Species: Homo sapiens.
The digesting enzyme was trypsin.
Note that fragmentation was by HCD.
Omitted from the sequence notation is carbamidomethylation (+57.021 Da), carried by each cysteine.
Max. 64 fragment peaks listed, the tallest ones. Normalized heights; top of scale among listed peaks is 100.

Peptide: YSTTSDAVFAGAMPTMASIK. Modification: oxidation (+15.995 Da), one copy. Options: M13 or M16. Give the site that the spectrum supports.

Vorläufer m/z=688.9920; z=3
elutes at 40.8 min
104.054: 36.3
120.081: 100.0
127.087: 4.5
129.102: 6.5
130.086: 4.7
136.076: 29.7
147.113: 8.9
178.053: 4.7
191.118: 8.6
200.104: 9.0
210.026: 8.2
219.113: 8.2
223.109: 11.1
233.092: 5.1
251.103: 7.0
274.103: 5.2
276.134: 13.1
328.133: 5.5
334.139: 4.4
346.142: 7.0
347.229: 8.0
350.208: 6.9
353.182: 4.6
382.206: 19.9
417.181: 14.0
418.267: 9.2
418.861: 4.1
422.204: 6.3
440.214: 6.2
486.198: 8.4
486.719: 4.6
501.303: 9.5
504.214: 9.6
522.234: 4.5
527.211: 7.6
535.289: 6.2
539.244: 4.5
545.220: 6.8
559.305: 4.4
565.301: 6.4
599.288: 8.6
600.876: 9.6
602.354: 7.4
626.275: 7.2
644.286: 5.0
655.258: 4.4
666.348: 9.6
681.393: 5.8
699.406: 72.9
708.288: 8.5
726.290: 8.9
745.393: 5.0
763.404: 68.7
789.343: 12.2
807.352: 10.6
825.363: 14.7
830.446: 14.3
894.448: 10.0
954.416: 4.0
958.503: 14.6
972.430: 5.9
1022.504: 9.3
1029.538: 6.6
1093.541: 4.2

With the modification at M16, the peptide reads YSTTSDAVFAGAMPTM(+15.99)ASIK. With the modification on M16 there is a fit to y7^2 at 382.206, y6 at 666.348 and y7 at 763.404; with it on M13 there is not.

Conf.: confident, 99%
Peak annotations: 104.05 is immonium M | 120.08 is immonium F | 129.10 is y1-18 | 130.09 is y1-17 | 136.08 is immonium Y | 147.11 is y1 | 191.12 is internal FA-28 | 200.10 is internal AGA | 219.11 is internal FA | 223.11 is a2 | 233.09 is b2-18 | 251.10 is b2 | 274.10 is internal SDA | 276.13 is internal FAG | 328.13 is internal PTM(+15.99)-18 | 334.14 is b3-18 | 346.14 is internal PTM(+15.99) | 347.23 is y3 | 350.21 is y7-64^2 | 382.21 is y7^2 | 417.18 is internal PTM(+15.99)A | 418.27 is y4 | 501.30 is y5-64 | 504.21 is internal PTM(+15.99)AS | 565.30 is y5 | 602.35 is y6-64 | 655.26 is b6 | 666.35 is y6 | 699.41 is y7-64 | 708.29 is b7-18 | 726.29 is b7 | 745.39 is y7-18 | 763.40 is y7 | 807.35 is b8-18 | 825.36 is b8 | 830.45 is y8-64 | 894.45 is y8 | 954.42 is b9-18 | 958.50 is y10-64 | 972.43 is b9 | 1022.50 is y10 | 1029.54 is y11-64 | 1093.54 is y11